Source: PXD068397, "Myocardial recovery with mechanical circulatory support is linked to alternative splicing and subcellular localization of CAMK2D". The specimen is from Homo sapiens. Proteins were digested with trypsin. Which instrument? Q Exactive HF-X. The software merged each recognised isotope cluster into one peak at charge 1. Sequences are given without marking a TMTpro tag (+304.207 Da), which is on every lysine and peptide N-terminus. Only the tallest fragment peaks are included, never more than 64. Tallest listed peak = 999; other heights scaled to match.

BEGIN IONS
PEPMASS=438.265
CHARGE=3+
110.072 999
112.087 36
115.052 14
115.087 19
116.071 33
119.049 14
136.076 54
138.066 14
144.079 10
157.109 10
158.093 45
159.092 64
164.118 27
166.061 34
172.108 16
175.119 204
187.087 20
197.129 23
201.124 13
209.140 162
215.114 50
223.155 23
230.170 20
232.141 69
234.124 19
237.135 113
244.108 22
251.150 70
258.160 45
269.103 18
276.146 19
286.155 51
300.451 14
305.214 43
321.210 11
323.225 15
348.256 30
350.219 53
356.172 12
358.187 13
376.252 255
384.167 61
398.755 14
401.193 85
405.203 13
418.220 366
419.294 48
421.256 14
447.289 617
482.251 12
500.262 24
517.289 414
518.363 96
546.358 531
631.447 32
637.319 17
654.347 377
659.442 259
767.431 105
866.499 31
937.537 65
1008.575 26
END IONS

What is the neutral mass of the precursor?
With 1.00728 as the proton mass, (m/z − 1.00728) × 3 = 1311.773 Da.

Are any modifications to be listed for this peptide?
No, none to report.

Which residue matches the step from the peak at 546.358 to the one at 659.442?
A residue mass of 113.084, that of leucine or isoleucine (L/I), matches the observed gap of 113.084.

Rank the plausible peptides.
AAVLHVWGR (0.99)

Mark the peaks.
m/z 110.072: immonium H
m/z 112.087: immonium R-NH3
m/z 157.109: y1-H2O
m/z 158.093: y1-NH3
m/z 159.092: immonium W
m/z 175.119: y1
m/z 209.140: HV-CO internal
m/z 215.114: y2-NH3
m/z 223.155: LH-CO internal
m/z 232.141: y2
m/z 237.135: HV internal
m/z 244.108: WG internal
m/z 251.150: LH internal
m/z 258.160: VW-CO internal
m/z 286.155: VW internal
m/z 305.214: whole tag
m/z 348.256: a1
m/z 350.219: VLH internal
m/z 376.252: b1
m/z 398.755: b5^2
m/z 401.193: y3-NH3
m/z 418.220: y3
m/z 419.294: a2
m/z 421.256: AVLH internal
m/z 447.289: b2
m/z 500.262: y4-NH3
m/z 517.289: y4
m/z 518.363: a3
m/z 546.358: b3
m/z 631.447: a4
m/z 637.319: y5-NH3
m/z 654.347: y5
m/z 659.442: b4
m/z 767.431: y6
m/z 866.499: y7
m/z 937.537: y8

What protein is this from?
Integrin alpha-7 (ITGA7, Q13683), residues 1014 to 1022.

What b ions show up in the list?
b1, b2, b3, b4 and b5.

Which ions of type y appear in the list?
y1, y2, y3, y4, y5, y6, y7 and y8.